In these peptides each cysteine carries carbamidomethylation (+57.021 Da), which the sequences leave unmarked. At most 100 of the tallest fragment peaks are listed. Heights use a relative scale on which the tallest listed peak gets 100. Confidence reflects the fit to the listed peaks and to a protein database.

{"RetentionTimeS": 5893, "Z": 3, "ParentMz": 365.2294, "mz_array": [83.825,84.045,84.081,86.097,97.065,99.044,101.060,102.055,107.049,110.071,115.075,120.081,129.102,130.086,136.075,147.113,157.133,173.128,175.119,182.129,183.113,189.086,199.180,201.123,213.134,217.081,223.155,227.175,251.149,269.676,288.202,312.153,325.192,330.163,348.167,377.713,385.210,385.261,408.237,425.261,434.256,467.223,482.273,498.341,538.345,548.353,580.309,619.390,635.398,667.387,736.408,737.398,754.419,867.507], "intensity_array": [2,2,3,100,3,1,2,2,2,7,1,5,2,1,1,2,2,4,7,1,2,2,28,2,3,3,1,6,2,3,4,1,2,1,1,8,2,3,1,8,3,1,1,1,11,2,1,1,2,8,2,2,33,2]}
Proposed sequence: LLISELHLR
Confidence in the match: 99%
Precursor mass error: +0.8 ppm
Matched intensity: 86%
Cleavages seen: 7 of 8
Taxon: Mus musculus
Neutral mass: 1092.666 Da
Fragment assignments:
- Imm-E-H2O, 84.045
- Imm-L/I, 86.097
- Imm-E, 102.055
- Imm-H, 110.071
- int IS-CO, 173.128
- y1, 175.119
- int IS-H2O, 183.113
- int SE-CO, 189.086
- a2, 199.180
- int IS, 201.123
- y3 2+, 213.134
- int SE, 217.081
- int LH-CO, 223.155
- b2, 227.175
- int LH, 251.149
- y4 2+, 269.676
- y2, 288.202
- int ISE-H2O, 312.153
- y5-H2O 2+, 325.192
- int ISE, 330.163
- y6 2+, 377.713
- y3-NH3, 408.237
- y3, 425.261
- y7 2+, 434.256
- int SELH, 467.223
- y4, 538.345
- y5, 667.387
- y6-H2O, 736.408
- y6-NH3, 737.398
- y6, 754.419
- y7, 867.507

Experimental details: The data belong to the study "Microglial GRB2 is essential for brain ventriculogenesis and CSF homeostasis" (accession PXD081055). The sample material stems from Mus musculus. The study asks how loss of the adaptor protein GRB2 in microglia affects brain development and cerebrospinal fluid homeostasis. Whole brains from control (Grb2 fl/fl) mice and hydrocephalic mice with microglia-specific Grb2 deletion (Cx3cr1-Cre Grb2 fl/fl) were compared by label-free proteomics. For digestion, trypsin was used. Acquisition: HCD on Q Exactive Plus.